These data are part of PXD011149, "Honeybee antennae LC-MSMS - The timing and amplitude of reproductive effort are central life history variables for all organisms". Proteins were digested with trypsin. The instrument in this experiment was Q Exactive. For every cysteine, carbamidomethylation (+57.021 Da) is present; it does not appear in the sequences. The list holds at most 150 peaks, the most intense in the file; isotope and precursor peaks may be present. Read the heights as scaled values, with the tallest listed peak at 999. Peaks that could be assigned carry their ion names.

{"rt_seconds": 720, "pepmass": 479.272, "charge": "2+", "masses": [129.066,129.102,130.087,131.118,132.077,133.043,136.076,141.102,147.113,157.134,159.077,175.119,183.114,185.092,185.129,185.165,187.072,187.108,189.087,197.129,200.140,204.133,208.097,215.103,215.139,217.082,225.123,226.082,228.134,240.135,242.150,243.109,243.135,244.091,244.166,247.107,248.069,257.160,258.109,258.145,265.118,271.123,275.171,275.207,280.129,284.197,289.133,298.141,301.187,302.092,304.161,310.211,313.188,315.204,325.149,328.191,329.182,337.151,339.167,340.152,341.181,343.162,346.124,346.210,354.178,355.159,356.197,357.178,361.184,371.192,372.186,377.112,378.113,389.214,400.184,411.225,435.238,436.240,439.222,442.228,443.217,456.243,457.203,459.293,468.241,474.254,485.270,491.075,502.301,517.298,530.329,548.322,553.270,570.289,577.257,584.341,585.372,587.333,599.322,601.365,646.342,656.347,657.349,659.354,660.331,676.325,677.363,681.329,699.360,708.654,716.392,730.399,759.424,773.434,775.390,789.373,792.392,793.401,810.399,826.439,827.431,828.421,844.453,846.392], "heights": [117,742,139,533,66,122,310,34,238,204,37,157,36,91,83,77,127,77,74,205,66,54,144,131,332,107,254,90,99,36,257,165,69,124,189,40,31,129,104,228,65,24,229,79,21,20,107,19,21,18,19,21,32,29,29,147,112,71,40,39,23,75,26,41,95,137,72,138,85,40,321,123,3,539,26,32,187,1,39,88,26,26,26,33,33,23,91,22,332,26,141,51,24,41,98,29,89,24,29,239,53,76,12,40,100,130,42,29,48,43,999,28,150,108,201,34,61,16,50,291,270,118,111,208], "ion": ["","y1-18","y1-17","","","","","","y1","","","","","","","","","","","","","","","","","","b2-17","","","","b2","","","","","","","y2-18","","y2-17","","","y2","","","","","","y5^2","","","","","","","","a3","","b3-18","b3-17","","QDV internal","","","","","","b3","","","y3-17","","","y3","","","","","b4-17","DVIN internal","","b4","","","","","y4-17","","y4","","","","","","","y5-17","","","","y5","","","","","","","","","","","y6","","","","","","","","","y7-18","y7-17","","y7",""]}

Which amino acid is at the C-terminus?
Residue: lysine (K).

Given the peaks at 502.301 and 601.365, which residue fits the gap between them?
Gap: 99.064 | Match: valine (V) | Residue mass: 99.068

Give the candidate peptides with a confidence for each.
1. LQDVINQK (high, 99%)

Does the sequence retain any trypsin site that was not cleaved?
None.

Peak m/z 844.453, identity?
The ion observed at m/z 844.453 is y7. It represents the last 7 residues (QDVINQK), charge 1+.